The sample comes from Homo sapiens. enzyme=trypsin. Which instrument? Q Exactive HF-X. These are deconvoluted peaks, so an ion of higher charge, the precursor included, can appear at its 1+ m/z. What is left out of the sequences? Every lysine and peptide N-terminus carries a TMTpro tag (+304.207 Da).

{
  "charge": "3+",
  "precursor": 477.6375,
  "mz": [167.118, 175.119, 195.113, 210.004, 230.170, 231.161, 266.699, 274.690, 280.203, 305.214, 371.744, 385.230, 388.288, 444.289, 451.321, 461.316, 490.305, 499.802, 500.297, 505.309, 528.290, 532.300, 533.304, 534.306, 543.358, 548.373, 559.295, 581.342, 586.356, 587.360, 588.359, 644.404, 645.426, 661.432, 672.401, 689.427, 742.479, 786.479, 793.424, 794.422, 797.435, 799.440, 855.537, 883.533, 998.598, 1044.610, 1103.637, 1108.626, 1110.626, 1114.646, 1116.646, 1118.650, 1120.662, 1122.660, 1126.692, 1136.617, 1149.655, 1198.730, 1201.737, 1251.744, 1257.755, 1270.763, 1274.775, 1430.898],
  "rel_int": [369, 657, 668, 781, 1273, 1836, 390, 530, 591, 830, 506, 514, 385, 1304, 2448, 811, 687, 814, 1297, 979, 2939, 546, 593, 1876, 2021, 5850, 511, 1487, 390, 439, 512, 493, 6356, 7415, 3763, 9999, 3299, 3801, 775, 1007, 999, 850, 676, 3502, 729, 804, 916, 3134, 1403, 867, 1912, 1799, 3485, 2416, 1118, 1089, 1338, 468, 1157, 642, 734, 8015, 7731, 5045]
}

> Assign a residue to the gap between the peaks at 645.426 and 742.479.
The distance between the peaks is 97.053, which fits the residue mass of proline (P), 97.053.

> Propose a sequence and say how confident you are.
RVEPPPK (very likely)

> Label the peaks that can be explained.
167.118 (internal PP-28); 195.113 (internal PP); 231.161 (b1(2+)); 274.690 (y2(2+)); 305.214 (whole tag); 371.744 (y4(2+)); 385.230 (b4-17(2+)); 451.321 (y1); 461.316 (b1); 543.358 (b2-17); 548.373 (y2); 645.426 (y3); 661.432 (a3); 672.401 (b3-17); 689.427 (b3); 742.479 (y4); 786.479 (b4); 855.537 (a5); 883.533 (b5); 1430.898 (prec)

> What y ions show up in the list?
y1, y2, y3 and y4.

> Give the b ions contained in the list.
b1, b3, b4 and b5.